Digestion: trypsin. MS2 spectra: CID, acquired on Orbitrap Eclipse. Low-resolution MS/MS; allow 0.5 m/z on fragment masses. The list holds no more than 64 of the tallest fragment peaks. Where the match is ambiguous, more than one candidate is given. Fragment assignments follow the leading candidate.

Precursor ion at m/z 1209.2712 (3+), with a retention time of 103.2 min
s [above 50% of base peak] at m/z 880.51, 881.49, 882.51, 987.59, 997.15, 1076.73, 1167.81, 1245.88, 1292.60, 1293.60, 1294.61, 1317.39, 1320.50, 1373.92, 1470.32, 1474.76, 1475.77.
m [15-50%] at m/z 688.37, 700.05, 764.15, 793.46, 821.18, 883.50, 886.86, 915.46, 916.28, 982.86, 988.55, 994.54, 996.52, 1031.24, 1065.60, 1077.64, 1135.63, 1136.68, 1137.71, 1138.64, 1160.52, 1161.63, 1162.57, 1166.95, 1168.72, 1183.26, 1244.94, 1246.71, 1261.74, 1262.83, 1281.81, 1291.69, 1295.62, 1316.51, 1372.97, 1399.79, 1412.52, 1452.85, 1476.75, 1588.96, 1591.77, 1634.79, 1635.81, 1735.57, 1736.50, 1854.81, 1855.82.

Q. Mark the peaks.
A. 688.37 [y_6] | 987.59 [y_9 +AID] | 1474.76 [y_13] | 1634.79 [y_14 +C[Carbamidomethyl]] | 1854.81 [y_16 +GY] | 1183.26 [y_20^2] | 1162.57 [b_8] | 1261.74 [b_9 +V] | 700.05 [b_10^2 +H] | 764.15 [b_11^2 +Q] | 821.18 [b_12^2 +N] | 915.46 [b_14^2 +MG] | 996.52 [b_15^2 +Y] | 1076.73 [b_16^2 +C[Carbamidomethyl]] | 1262.83 [b_19^2 +PQF] | 1320.50 [b_20^2 +D] | 1412.52 [b_22^2 +AI] | 988.55 [y_9+i] | 1475.77 [y_13+i] | 1855.82 [y_16+i]

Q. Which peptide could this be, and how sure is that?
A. [TMTpro]-SILTNISEVHQNMGYC[Carbamidomethyl]PQFDAIDELLTGR, probability 0.99